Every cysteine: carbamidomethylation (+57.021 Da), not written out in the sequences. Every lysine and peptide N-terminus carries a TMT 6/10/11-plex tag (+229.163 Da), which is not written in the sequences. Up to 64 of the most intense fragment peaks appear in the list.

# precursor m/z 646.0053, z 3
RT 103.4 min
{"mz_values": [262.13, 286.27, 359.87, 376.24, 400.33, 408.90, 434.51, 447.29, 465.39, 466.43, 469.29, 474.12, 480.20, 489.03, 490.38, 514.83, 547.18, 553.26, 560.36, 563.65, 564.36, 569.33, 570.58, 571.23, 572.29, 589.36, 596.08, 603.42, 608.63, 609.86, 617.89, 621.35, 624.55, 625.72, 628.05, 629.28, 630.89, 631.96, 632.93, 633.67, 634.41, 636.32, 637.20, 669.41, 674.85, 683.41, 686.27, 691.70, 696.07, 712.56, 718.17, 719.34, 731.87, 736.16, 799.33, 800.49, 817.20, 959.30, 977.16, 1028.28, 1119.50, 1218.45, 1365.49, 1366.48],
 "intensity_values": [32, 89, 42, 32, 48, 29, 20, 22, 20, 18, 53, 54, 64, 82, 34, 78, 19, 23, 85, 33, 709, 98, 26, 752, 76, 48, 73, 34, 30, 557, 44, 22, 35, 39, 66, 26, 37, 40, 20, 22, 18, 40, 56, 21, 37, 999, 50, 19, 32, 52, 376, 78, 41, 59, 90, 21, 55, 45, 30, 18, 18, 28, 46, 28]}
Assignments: 262.13 is y2, 286.27 is y5++, 474.12 is y4, 489.03 is y8++, 560.36 is b7++, 569.33 is y9++, 571.23 is y5, 572.29 is y5 isotope, 609.86 is b8++, 625.72 is y10++, 683.41 is b9++, 686.27 is b4, 718.17 is y6, 719.34 is y6 isotope, 731.87 is b10++, 799.33 is b5, 800.49 is b5 isotope, 817.20 is y7, 1119.50 is b7, 1218.45 is b8, 1365.49 is b9, 1366.48 is b9 isotope
Peptide: FLPVLCCVFPPDSR, 0.99
Calculated mass: 1934.9950 Da
Explained intensity: 63%
Cleavages seen: 8 of 13
Source protein: Fanconi anemia core complex-associated protein 100 (Faap100, A2ACJ2)
Residues: 191-204
Species: Mus musculus
Observed mass: 1934.994 Da

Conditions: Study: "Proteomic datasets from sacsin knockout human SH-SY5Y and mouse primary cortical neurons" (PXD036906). The sample material stems from Mus musculus. Protease used: trypsin. Fragmentation = CID. Fragment tolerance: 0.5 m/z.